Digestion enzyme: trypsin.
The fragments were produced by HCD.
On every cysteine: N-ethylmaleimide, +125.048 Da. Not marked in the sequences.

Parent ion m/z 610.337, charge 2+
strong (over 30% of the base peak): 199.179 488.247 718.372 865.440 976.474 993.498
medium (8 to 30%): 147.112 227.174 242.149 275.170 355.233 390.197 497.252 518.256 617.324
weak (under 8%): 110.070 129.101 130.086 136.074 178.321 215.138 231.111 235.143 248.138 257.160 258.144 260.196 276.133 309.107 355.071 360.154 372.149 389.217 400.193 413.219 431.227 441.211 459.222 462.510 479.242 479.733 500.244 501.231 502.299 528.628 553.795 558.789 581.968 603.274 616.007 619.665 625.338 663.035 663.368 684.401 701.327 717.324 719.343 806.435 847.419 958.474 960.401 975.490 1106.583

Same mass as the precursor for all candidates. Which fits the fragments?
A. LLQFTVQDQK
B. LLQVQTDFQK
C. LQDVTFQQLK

A (LLQFTVQDQK). The number of matched b and y ions is 14 for A, 9 for B and 5 for C.

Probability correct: 99%
Assigned peaks: 865.440 = y7, 993.498 = y8, 199.179 = a2, 488.247 = y8-H2O^2+, 718.372 = y6, 976.474 = y8-NH3, 227.174 = b2, 518.256 = y4, 355.233 = b3, 617.324 = y5, 275.170 = y2, 390.197 = y3, 497.252 = y8^2+, 242.149 = int. LQ, 147.112 = y1, 258.144 = y2-NH3, 501.231 = y4-NH3, 129.101 = y1-H2O, 975.490 = y8-H2O, 248.138 = int. QF-CO, 1106.583 = y9, 553.795 = y9^2+, 276.133 = int. QF, 500.244 = y4-H2O, 257.160 = y2-H2O, 684.401 = b6-H2O, 502.299 = b4, 130.086 = y1-NH3, 389.217 = int. LQF, 372.149 = int. QDQ